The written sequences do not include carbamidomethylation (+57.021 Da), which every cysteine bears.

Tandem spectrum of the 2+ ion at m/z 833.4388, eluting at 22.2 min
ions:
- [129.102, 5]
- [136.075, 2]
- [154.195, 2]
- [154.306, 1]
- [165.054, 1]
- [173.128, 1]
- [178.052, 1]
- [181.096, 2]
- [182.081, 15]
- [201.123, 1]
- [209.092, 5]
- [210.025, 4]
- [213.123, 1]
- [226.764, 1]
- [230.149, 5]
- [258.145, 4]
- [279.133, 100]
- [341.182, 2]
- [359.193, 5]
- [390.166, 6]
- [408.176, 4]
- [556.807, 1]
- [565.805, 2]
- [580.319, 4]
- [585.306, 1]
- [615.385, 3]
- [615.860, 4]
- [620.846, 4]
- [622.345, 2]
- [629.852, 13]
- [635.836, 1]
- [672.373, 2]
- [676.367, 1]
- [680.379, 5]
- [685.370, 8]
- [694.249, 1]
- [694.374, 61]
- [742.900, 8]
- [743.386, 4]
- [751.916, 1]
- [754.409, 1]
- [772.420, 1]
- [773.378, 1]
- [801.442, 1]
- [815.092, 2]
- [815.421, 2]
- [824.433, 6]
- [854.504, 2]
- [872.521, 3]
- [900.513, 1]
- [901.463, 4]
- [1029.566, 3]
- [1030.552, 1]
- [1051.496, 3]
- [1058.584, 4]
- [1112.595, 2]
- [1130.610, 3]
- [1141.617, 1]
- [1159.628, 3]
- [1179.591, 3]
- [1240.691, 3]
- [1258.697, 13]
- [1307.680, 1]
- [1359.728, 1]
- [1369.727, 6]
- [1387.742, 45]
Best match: SGLTKKKEGETVEPY, 99%
Molecular formula: C73H120N18O26
Precursor error: +0.6 ppm
Cleavages seen: 10 of 14
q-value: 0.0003
Protein's organism: Homo sapiens
Neutral mass: 1664.863 Da
Fragment assignments:
y1	182.08
y2	279.13
y3	408.18
y9	1051.50
y10	1179.59
y11	1307.68
b3	258.15
b4	359.19
b6	615.39
b8	872.52
b10	1058.58
b11	1159.63
b11^2	580.32
b12	1258.70
b12^2	629.85
b13	1387.74
b13^2	694.37
b14^2	742.90
y3-H2O	390.17
b4-H2O	341.18
b8-H2O	854.50
b11-H2O	1141.62
b12-H2O	1240.69
b12-H2O^2	620.85
b13-H2O	1369.73
b13-H2O^2	685.37
a3	230.15
precursor-H2O^2	824.43
int. TV-CO	173.13
int. TV	201.12
Imm-Y	136.08

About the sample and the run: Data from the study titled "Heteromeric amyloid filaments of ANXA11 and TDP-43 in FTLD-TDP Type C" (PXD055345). The sample was obtained from Homo sapiens. Sample conditions: material: prefrontal cortex, sarkosyl-insoluble filament extract; clinical group: FTLD-TDP type C; extract: sarkosyl-insoluble, chymotrypsin digest; fraction: 2. The proteins were cleaved with chymotrypsin. How were the spectra acquired? On Q Exactive Plus, using HCD.